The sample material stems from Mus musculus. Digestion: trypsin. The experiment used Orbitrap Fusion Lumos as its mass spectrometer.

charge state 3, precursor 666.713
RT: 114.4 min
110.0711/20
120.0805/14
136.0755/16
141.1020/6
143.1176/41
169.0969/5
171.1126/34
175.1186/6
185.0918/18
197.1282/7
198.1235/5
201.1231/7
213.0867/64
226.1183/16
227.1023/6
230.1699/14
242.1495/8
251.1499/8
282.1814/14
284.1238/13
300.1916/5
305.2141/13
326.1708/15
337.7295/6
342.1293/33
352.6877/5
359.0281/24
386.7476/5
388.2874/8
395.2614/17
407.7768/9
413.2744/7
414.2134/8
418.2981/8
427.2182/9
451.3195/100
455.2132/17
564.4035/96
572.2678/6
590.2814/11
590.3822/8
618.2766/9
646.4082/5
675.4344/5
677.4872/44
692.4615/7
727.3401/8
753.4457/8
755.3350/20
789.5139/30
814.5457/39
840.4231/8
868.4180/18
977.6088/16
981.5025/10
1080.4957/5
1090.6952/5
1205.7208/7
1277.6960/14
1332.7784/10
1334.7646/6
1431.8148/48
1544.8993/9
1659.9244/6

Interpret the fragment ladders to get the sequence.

The precursor ion (m/z 666.713, charge 3+) has a neutral mass of 1997.117 Da.

y-ion ladder, read starting at the C-terminus, from H2O plus a proton (19.018):
y1 451.3195: +432.3017 = K(+304.21)
y2 564.4035: +113.0840 = L/I
y3 677.4872: +113.0837 = L/I
y4 814.5457: +137.0585 = H
y5 977.6088: +163.0631 = Y
y6 1090.6952: +113.0864 = L/I
y7 1205.7208: +115.0256 = D
y8 1334.7646: +129.0438 = E
y9 1431.8148: +97.0502 = P
y10 1544.8993: +113.0845 = L/I
y11 1659.9244: +115.0251 = D
What is left from the last y ion to MH+: 338.20 = a gap that this step does not resolve

b ions in order from the N-terminus, measured from a proton (1.007):
b2 171.1126: +170.1053 = tentatively A + V, or G + L/I, order unknown
b3 242.1495: +71.0369 = A

b 242.1495 plus y 1659.9244 differs from the neutral mass plus two protons by 97.06 = P

The steps fix {170.1053}APDLPEDLYHLLK[+304.2071], where a mass stands for residues that they leave open. L is written for L/I.

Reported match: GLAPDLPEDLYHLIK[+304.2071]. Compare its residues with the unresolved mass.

170.1053 Da is GL, whose residues add up to 170.106.
Calculated mass 1997.116 Da; observed 1997.117 Da.

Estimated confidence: almost certain, 99%
Fragment matches: 110.07: imm. H, 136.08: imm. Y, 141.10: internal AP-CO, 143.12: a2, 169.10: internal AP, 171.11: b2, 185.09: internal PD-CO, 213.09: internal PD, 227.10: internal PE, 242.15: b3, 251.15: internal HL, 282.18: internal LAP, 284.12: internal APD, 305.21: whole tag, 326.17: internal PDL, 342.13: internal PED, 407.78: y4++, 414.21: internal LYH, 451.32: y1, 455.21: internal DLPE, 564.40: y2, 618.28: internal PEDLY, 677.49: y3, 755.34: internal PEDLYH, 814.55: y4, 977.61: y5, 1090.70: y6, 1205.72: y7, 1334.76: y8, 1431.81: y9, 1544.90: y10, 1659.92: y11